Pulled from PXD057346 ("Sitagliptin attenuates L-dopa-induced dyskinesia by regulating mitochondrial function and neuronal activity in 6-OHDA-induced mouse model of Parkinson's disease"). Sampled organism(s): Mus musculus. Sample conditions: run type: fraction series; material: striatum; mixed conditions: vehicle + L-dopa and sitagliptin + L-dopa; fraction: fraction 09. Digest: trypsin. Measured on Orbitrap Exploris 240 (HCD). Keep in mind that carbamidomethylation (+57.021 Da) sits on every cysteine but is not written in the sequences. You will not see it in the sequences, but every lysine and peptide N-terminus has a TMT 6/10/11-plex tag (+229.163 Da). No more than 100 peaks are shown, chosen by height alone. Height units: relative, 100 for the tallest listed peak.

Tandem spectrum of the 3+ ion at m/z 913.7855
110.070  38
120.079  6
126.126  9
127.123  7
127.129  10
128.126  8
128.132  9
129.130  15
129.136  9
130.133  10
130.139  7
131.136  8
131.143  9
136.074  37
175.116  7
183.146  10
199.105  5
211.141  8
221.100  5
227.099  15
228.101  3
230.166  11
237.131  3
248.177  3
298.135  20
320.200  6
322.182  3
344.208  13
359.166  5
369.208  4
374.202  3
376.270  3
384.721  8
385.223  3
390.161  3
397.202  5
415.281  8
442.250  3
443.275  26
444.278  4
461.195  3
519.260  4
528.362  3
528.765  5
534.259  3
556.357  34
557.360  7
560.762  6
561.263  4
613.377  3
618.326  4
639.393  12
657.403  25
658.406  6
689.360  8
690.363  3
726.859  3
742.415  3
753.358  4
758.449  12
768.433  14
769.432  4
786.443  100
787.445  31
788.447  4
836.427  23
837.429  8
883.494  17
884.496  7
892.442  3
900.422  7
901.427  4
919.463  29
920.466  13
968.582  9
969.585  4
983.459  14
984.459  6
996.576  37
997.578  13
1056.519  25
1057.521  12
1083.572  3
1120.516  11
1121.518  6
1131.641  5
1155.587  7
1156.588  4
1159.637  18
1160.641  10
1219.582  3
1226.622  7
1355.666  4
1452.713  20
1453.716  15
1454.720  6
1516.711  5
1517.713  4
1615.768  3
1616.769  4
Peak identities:
m/z 175.12: y1 +R
m/z 322.18: y2 +F
m/z 753.36: y6
m/z 900.42: y7 +F
m/z 344.21: b1 +N
m/z 443.28: b2 +V
m/z 556.36: b3 +I
m/z 657.40: b4 +T
m/z 786.44: b5 +E
m/z 883.49: b6 +P
m/z 996.58: b7 +I
m/z 1159.64: b8 +Y
m/z 519.26: y4-CH4SO
m/z 618.33: y5-CH4SO
m/z 689.36: y6-CH4SO
m/z 836.43: y7-CH4SO
m/z 983.46: y8-CH4SO
m/z 1120.52: y9-CH4SO
m/z 1219.58: y10-CH4SO
m/z 1516.71: y13-CH4SO
m/z 639.39: b4-H2O
m/z 768.43: b5-H2O
m/z 415.28: a2
m/z 528.36: a3
m/z 758.45: a5
m/z 968.58: a7
m/z 1131.64: a8
m/z 183.15: PI-CO internal
m/z 199.11: EP-CO internal
m/z 211.14: PI internal
m/z 227.10: EP internal
m/z 237.13: VH internal
m/z 298.14: PEA internal
m/z 374.20: PIY internal
m/z 390.16: YPE internal
m/z 397.20: PEAV internal
m/z 461.20: YPEA internal
m/z 534.26: PEAVH internal
m/z 110.07: imm H
m/z 120.08: imm F
m/z 136.07: imm Y
m/z 230.17: tag ion
m/z 126.13: reporter ion
m/z 127.12: reporter ion
m/z 127.13: reporter ion
m/z 128.13: reporter ion
m/z 128.13: reporter ion
m/z 129.13: reporter ion
m/z 129.14: reporter ion
m/z 130.13: reporter ion
m/z 130.14: reporter ion
m/z 131.14: reporter ion
m/z 131.14: reporter ion
m/z 228.10: EP internal+i
m/z 444.28: b2+i
m/z 557.36: b3+i
m/z 658.41: b4+i
m/z 690.36: y6-CH4SO+i
m/z 769.43: b5-H2O+i
m/z 787.45: b5+i
m/z 788.45: b5+2i
m/z 837.43: y7-CH4SO+i
m/z 884.50: b6+i
m/z 901.43: y7+i
m/z 969.59: a7+i
m/z 984.46: y8-CH4SO+i
m/z 997.58: b7+i
m/z 1121.52: y9-CH4SO+i
m/z 1160.64: b8+i
m/z 1517.71: y13-CH4SO+i
Proposed peptides:
* NVITEPIYPEAVHM[Oxidation]FAVNM[Oxidation]FR: very strong, 99%
PTMs: oxidation on M14 and oxidation on M19
Theoretical neutral mass: 2738.3763 Da
Explained intensity: 79%
Protein match: Serine/threonine-protein phosphatase 2A 56 kDa regulatory subunit gamma isoform (Ppp2r5c, Q60996)
Protein positions: 85-105
Precursor neutral mass: 2738.335 Da
Order not shown by the fragments: P9-M14, A16-M19